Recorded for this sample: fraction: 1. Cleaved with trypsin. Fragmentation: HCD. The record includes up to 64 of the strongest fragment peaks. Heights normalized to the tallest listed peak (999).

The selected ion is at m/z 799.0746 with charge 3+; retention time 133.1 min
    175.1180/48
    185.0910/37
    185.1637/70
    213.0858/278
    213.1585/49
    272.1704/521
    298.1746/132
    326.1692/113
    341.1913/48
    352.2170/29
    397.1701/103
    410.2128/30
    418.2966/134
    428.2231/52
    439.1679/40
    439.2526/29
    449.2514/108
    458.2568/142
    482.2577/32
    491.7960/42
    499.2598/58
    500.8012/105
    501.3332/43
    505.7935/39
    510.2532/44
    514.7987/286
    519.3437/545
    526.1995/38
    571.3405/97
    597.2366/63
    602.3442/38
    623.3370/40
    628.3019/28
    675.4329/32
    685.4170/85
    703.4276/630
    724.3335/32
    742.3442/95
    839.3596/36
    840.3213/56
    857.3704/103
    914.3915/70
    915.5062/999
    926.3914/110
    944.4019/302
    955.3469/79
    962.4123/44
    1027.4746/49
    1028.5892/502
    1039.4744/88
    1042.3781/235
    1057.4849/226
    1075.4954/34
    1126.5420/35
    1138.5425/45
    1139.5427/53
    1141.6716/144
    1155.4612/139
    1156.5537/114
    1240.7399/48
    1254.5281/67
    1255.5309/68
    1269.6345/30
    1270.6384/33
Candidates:
#1 [TMTpro]-LTPSPDIIVLSDNEASS[Phospho]PR, near certain
Calculated mass: 2394.2004 Da
Explained intensity: 79%
Observed mass: 2394.202 Da
Ions assigned:
- y1, 175.1180
- y2, 272.1704
- y3, 439.1679
- y4, 526.1995
- y5, 597.2366
- y7, 840.3213
- y8, 955.3469
- y9, 1042.3781
- y10, 1155.4612
- y11, 1254.5281
- b1, 418.2966
- b2, 519.3437
- b4, 703.4276
- b6, 915.5062
- b7, 1028.5892
- b8, 1141.6716
- b9, 1240.7399
- y3-H3PO4, 341.1913
- y4-H3PO4, 428.2231
- y5-H3PO4, 499.2598
- y6-H3PO4, 628.3019
- y7-H3PO4, 742.3442
- y8-H3PO4, 857.3704
- y9-H3PO4, 944.4019
- y10-H3PO4, 1057.4849
- y11-H3PO4, 1156.5537
- y12-H3PO4, 1269.6345
- b2-H2O, 501.3332
- b4-H2O, 685.4170
- a4, 675.4329
- int(PS), 185.0910
- int(IV-CO), 185.1637
- int(PD), 213.0858
- int(IV), 213.1585
- int(PDI), 326.1692
- int(PSPD), 397.1701
- int(PDII), 439.2526
- int(PSPDI), 510.2532
- int(PSPDII), 623.3370
- y11 M+1, 1255.5309
- y12-H3PO4 M+1, 1270.6384